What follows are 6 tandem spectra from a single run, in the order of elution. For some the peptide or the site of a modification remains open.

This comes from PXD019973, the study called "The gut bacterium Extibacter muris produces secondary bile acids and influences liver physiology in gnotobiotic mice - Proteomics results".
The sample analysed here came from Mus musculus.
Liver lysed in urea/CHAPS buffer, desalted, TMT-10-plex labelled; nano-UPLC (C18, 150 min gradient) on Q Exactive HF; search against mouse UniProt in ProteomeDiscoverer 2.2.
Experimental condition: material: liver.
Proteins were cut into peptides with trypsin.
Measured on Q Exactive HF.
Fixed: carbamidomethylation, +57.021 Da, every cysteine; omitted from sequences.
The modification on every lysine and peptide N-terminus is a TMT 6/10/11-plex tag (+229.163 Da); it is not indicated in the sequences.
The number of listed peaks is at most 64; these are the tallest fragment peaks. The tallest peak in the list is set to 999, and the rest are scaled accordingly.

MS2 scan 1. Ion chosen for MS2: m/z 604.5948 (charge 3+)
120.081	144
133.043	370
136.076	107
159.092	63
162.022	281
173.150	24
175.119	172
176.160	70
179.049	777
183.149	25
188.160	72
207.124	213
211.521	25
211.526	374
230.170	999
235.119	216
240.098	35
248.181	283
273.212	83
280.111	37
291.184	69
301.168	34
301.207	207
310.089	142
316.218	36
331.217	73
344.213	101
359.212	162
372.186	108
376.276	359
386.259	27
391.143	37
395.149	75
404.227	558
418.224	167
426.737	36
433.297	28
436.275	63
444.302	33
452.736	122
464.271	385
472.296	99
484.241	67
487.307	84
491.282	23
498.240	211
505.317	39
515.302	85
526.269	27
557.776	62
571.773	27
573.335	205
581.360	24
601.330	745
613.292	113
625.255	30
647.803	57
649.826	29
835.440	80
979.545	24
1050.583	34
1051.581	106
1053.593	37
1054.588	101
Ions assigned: 179.049 y1 +C; 310.089 y2 +M; 301.207 b1 +A; 464.271 b2 +Y; 601.330 b3 +H; 301.168 b3++; 835.440 b5 +PH; 418.224 b5++; 498.240 b6++ +C; 571.773 b7++ +F; 391.143 y3-H2O; 613.292 b8-H2O++; 273.212 a1; 436.275 a2; 573.335 a3; 395.149 PHC internal; 120.081 Imm-F; 133.043 Imm-C(cam); 136.076 Imm-Y; 230.170 cleaved tag
Sequence: AYHPHCFTCVMC (confidence 99%)
PTMs: only the fixed ones
Protein match: Lipoma-preferred partner homolog (Lpp, Q8BFW7)

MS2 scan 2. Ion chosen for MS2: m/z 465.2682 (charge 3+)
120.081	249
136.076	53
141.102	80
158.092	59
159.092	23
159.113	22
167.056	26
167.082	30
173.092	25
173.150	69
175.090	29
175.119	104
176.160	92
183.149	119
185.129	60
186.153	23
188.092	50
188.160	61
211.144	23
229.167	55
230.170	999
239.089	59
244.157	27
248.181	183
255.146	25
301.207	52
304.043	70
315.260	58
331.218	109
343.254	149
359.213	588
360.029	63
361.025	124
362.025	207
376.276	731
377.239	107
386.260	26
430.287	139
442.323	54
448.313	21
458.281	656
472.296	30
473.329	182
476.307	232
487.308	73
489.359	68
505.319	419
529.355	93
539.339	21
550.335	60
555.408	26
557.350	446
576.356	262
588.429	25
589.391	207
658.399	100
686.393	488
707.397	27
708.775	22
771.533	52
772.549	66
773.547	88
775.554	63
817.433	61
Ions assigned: 376.276 y1 +K; 505.319 y2 +E; 576.356 y3 +A; 707.397 y4 +M; 359.213 b1 +E; 458.281 b2 +V; 557.350 b3 +V; 686.393 b4 +E; 817.433 b5 +M; 487.308 y2-H2O; 244.157 y2-H2O++; 539.339 b3-H2O; 331.218 a1; 430.287 a2; 529.355 a3; 658.399 a4; 230.170 cleaved tag
Sequence: EVVEMAEK with an M+1 precursor (confidence 99%)
PTMs: only the fixed ones
Protein match: Phytanoyl-CoA dioxygenase, peroxisomal (Phyh, O35386)

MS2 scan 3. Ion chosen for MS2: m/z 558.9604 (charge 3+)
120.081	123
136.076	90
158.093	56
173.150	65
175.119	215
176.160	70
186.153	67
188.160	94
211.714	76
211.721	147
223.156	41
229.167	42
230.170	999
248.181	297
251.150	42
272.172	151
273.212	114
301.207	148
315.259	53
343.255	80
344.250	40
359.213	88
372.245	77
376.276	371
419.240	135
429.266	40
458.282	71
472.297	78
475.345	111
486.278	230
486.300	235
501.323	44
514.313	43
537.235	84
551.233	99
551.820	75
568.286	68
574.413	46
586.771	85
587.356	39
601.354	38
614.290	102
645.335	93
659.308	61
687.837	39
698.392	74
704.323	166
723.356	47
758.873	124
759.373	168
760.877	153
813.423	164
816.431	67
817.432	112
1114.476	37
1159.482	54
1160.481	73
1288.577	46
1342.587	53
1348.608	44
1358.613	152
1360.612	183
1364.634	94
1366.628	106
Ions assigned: no assignments
Sequence: no peptide assigned

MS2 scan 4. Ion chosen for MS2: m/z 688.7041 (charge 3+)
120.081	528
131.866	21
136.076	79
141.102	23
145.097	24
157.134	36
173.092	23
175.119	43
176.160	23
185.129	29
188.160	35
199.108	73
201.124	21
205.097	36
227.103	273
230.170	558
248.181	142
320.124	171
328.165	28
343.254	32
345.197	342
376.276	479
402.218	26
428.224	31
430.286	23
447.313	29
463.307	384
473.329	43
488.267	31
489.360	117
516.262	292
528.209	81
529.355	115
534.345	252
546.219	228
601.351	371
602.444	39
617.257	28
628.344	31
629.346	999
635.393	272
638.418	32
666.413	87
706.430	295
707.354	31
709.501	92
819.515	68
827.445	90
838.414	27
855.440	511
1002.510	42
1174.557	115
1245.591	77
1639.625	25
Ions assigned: 376.276 y1 +K; 463.307 y2 +S; 534.345 y3 +A; 635.393 y4 +T; 706.430 y5 +A; 819.515 y6 +I; 345.197 b1 +N[Deamidated]; 402.218 b2 +G; 516.262 b3 +N; 629.346 b4 +L; 855.440 b6 +PE; 1002.510 b7 +F; 1174.557 b9 +GD; 1245.591 b10 +A; 838.414 b6-NH3; 488.267 a3; 601.351 a4; 827.445 a6; 145.097 AT-CO internal; 157.134 AI-CO internal; 173.092 AT internal; 185.129 AI internal; 199.108 PE-CO internal; 205.097 FG internal; 227.103 PE internal; 320.124 FGD internal; 546.219 PEFGD internal; 617.257 PEFGDA internal; 120.081 Imm-F; 230.170 cleaved tag
Sequence: N[Deamidated]GNLPEFGDAIATASK (confidence 99%)
PTMs: deamidation on N1
Protein match: Talin-1 (Tln1, P26039)

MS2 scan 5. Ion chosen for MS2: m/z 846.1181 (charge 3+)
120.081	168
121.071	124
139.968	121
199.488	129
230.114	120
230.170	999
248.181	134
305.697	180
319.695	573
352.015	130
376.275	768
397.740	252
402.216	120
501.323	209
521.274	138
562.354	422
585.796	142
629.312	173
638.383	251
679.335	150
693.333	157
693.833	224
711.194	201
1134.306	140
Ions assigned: 376.275 y1 +K; 562.354 y2 +W; 501.323 b3 +AVT; 638.383 b4 +H; 319.695 b4++; 397.740 b6++ +VG; 693.333 b11++; 120.081 Imm-F; 230.170 cleaved tag; 693.833 b11++ isotope
Sequence: AVTHVGMDESEIIFVDWK with an M+2 precursor (confidence 90%)
PTMs: only the fixed ones

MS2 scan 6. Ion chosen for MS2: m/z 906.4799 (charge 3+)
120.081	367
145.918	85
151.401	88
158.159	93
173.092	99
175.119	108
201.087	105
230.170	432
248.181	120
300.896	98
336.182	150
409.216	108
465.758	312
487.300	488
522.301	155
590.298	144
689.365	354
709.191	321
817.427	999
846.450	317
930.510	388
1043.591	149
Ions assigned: 175.119 y1 +R; 487.300 y5; 846.450 y8 +MLD; 590.298 b4; 689.365 b5 +V; 817.427 b6 +Q; 930.510 b7 +L; 1043.591 b8 +L; 173.092 AE-CO internal; 201.087 AE internal; 230.170 cleaved tag
Sequence: ADSSVQLLAEEAVTLDMLDLGAAR (confidence 90%)
PTMs: only the fixed ones
Protein match: ATP synthase F(1) complex subunit delta, mitochondrial (Atp5f1d, Q9D3D9)